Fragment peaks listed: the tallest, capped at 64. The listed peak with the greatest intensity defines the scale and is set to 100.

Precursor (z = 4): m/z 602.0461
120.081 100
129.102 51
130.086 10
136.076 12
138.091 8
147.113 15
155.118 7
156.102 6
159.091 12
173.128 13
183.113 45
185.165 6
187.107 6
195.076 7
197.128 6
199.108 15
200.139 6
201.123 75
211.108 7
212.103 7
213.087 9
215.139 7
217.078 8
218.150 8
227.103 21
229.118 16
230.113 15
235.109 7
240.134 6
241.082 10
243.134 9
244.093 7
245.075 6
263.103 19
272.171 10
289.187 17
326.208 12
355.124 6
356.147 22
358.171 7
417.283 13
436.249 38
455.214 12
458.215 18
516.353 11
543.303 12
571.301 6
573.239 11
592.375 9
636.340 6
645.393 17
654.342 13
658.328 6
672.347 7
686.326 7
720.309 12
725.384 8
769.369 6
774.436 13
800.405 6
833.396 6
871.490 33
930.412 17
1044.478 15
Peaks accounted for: 120.081 (Imm-F), 201.123 (a2), 129.102 (y1-18), 436.249 (y8^2), 871.490 (y8), 356.147 (int PEE), 227.103 (int PE), 263.103 (int FD), 458.215 (int DWR), 930.412 (b7-18), 645.393 (y6), 289.187 (y3), 229.118 (b2), 1044.478 (b8-17), 147.113 (y1), 199.108 (int PE-28), 230.113 (int TQ), 774.436 (y7), 417.283 (y4), 654.342 (int PEEVKA), 455.214 (int PEEV), 159.091 (Imm-W), 516.353 (y5), 573.239 (int DWRD), 130.086 (y1-17), 213.087 (int DP), 218.150 (y2), 211.108 (b2-18), 212.103 (int TQ-18), 235.109 (int FD-28), 215.139 (int IT), 245.075 (int ED), 571.301 (int WRDI), 833.396 (b6), 200.139 (y2-18), 197.128 (int IT-18)
Plausible peptides:
  EVFDWRDITQEDPEEVKAAK (very high, 99%)
Mass error: +0.3 ppm
Backbone bonds with an ion: 10 of 19
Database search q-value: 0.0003

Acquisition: The study profiles surface-exposed and secreted proteins of allergenic fungal conidia by trypsin shaving, comparing the Aspergillus fumigatus surface proteome across growth temperatures and germination stages, and extends the comparison to Alternaria alternata, Penicillium rubens and Cladosporium herbarum. Live conidia washed in ammonium bicarbonate, shaved with trypsin for 5 min, filtered and dried; secreted proteins purified by C4 SPE and digested. Nano-RSLC C18 reversed-phase, Q Exactive Plus/HF, positive mode, Top10 DDA with HCD. Sample details: organism: Alternaria alternata; material: resting conidia. Protease: trypsin.